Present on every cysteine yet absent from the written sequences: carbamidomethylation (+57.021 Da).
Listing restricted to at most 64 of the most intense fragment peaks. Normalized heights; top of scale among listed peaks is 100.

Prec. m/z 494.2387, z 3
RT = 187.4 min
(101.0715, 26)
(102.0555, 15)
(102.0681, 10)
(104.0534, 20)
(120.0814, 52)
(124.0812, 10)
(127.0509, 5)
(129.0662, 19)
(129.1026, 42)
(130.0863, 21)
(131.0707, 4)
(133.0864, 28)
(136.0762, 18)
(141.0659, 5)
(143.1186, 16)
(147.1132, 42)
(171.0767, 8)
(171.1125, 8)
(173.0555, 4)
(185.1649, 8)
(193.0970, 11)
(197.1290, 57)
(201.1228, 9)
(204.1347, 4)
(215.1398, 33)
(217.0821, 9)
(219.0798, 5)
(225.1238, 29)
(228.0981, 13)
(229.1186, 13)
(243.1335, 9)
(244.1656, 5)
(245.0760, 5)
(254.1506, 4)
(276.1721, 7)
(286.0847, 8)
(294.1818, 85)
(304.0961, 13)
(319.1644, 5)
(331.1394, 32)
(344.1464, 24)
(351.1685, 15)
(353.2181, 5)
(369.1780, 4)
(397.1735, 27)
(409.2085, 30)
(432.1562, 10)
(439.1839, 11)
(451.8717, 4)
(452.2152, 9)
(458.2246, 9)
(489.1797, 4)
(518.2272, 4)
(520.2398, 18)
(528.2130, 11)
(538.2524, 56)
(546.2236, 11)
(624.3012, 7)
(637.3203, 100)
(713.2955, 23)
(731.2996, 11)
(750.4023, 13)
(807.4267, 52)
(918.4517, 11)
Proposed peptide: ELGN[+0.9840]MQGLVEDFK - 0.99
Formula: C64H101N15O23S | Calculated monoisotopic mass: 1479.6915 Da | Mass error: +1.8 ppm | Backbone bonds with an ion: 9 of 12 | Protein match: Keratin, type II cytoskeletal 8 (KRT8, P05787) | Position in protein: 164-176 | Order not shown by the fragments: E1-L2, G3-M5
What each peak is: 637.3203 -> y5; 294.1818 -> y2; 538.2524 -> y4; 807.4267 -> y7; 120.0814 -> imm F; 147.1132 -> y1; 129.1026 -> y1-H2O; 215.1398 -> a2; 409.2085 -> y3; 225.1238 -> b2-H2O; 397.1735 -> b4-H2O; 101.0715 -> imm Q; 344.1464 -> VED internal; 713.2955 -> b7-H2O; 130.0863 -> y1-NH3; 104.0534 -> imm M; 520.2398 -> y4-H2O; 143.1186 -> LG-CO internal; 102.0555 -> a1; 750.4023 -> y6; 229.1186 -> VE internal; 304.0961 -> GN[+0.9840]M internal; 918.4517 -> y8-NH3; 546.2236 -> b5; 731.2996 -> b7; 528.2130 -> b5-H2O; 432.1562 -> GN[+0.9840]MQ internal; 201.1228 -> VE-CO internal; 243.1335 -> b2; 217.0821 -> ED-CO internal; 171.1125 -> LG internal; 276.1721 -> y2-H2O; 319.1644 -> y5²⁺; 245.0760 -> ED internal; 173.0555 -> GN[+0.9840] internal; 518.2272 -> a5

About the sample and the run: Sampled organism(s): Homo sapiens. Sample details: material: colorectal tissue, microdissected cells (FFPE); clinical group: adenoma. Fragmented by HCD.